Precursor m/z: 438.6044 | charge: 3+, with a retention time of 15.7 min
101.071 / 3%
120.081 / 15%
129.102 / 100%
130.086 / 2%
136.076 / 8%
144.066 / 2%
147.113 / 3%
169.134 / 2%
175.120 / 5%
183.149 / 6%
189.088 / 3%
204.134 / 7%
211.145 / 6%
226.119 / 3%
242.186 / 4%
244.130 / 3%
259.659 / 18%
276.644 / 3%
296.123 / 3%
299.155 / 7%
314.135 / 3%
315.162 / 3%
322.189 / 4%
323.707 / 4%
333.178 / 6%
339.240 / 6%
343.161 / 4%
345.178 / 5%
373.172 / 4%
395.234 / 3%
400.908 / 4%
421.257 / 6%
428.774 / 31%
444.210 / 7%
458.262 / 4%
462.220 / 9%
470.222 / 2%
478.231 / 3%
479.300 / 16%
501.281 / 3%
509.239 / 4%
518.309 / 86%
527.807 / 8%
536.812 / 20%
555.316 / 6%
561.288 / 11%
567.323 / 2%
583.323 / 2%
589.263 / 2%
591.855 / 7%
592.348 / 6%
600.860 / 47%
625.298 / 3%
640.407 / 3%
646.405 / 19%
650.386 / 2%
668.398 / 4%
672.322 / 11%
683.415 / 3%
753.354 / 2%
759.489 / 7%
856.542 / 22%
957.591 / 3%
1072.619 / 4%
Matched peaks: 120.081 [imm F], 175.120 [y1], 183.149 [int PI-28], 211.145 [int PI], 242.186 [b2], 244.130 [int KD], 259.659 [y4(2+)], 296.123 [int DTP-18], 314.135 [int DTP], 322.189 [y2], 323.707 [y5(2+)], 339.240 [int PIK], 345.178 [int KDT], 400.908 [y10(3+)], 421.257 [y3], 428.774 [y7(2+)], 458.262 [b4], 479.300 [y8(2+)], 501.281 [y4-17], 518.309 [y4], 527.807 [y9-18(2+)], 536.812 [y9(2+)], 555.316 [b5], 591.855 [y10-18(2+)], 592.348 [y10-17(2+)], 600.860 [y10(2+)], 640.407 [a6], 646.405 [y5], 650.386 [b6-18], 668.398 [b6], 759.489 [y6], 856.542 [y7], 957.591 [y8], 1072.619 [y9]
Likeliest peptide: IKDTPIKPVFR
Probability correct: 0.50
Alternatives: IKDTPLKPVFR, 0.50
Probable co-eluting peptide: YKDAFQVEEGK (3+, m/z 438.55): 147.113 [y1], 204.134 [y2], 333.178 [y3], 462.220 [y4], 478.231 [b4], 561.288 [y5], 625.298 [b5], 753.354 [b6]

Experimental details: The study's record names Nitratidesulfovibrio vulgaris str. Hildenborough and Methanococcus maripaludis S2. Conditions of this sample: treatment: monoculture; material: whole cells; medium: CCMA medium, anaerobic, 37 °C; time: stationary phase. enzyme=trypsin. The fragmentation method was HCD, and the measurements were made on Orbitrap Exploris 480.